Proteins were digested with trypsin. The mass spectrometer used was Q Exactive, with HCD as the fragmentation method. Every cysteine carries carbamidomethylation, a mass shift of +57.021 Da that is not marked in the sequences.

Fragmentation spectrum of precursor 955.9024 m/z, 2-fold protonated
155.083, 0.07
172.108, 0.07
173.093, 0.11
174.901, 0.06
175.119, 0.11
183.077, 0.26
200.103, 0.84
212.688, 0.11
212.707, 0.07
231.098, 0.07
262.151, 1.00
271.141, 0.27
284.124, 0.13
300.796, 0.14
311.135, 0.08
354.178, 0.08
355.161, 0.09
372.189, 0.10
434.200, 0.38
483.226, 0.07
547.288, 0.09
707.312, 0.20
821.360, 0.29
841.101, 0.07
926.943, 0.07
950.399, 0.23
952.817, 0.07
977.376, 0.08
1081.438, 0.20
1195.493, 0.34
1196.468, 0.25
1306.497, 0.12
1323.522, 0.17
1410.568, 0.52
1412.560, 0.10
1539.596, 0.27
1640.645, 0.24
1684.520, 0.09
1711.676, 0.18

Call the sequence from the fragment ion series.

The precursor ion (m/z 955.9024, charge 2+) has a neutral mass of 1909.790 Da.

y ions, from the C-terminus, starting at water plus a proton (19.018):
y1 175.119: +156.101 = R
y2 262.151: +87.032 = S
y4 434.200: +172.049 = perhaps D + G (order unknown)
y5 547.288: +113.088 = L/I
y6 707.312: +160.024 = C(+57.02)
y7 821.360: +114.048 = N
y8 950.399: +129.039 = E
y9 1081.438: +131.039 = M
y10 1195.493: +114.055 = N
y12 1410.568: +215.075 = perhaps N + T, or Q + S (order unknown)
y13 1539.596: +129.028 = E
y14 1640.645: +101.049 = T
y15 1711.676: +71.031 = A
From the final y ion to the whole peptide (MH+): 199.12 = perhaps A + K (order unknown)

b-ion series, N-terminus onward, starting at 1.007 (a proton):
b2 200.103: +199.096 = perhaps A + Q (order unknown)
b3 271.141: +71.038 = A
b4 372.189: +101.048 = T

So far the sequence reads [gap 199.096]ATE[gap 215.075]NMENCL[gap 172.049]SR, with masses in place of the unread parts. Mass does not tell L from I, so L stands for either.

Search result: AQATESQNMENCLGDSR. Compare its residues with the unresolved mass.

199.096 = AQ (calculated 199.096)
215.075 = SQ (calculated 215.091)
172.049 = GD (calculated 172.048)
Peptide mass: 1909.789 Da (calculated).

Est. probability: 0.99
Peaks accounted for: 155.083 (internal AT-H2O), 172.108 (a2), 173.093 (internal AT), 175.119 (y1), 183.077 (b2-NH3), 200.103 (b2), 231.098 (internal TE), 262.151 (y2), 271.141 (b3), 354.178 (b4-H2O), 355.161 (b4-NH3), 372.189 (b4), 434.200 (y4), 483.226 (b5-H2O), 547.288 (y5), 707.312 (y6), 821.360 (y7), 950.399 (y8), 1081.438 (y9), 1195.493 (y10), 1306.497 (y11-NH3), 1323.522 (y11), 1410.568 (y12), 1539.596 (y13), 1640.645 (y14), 1711.676 (y15)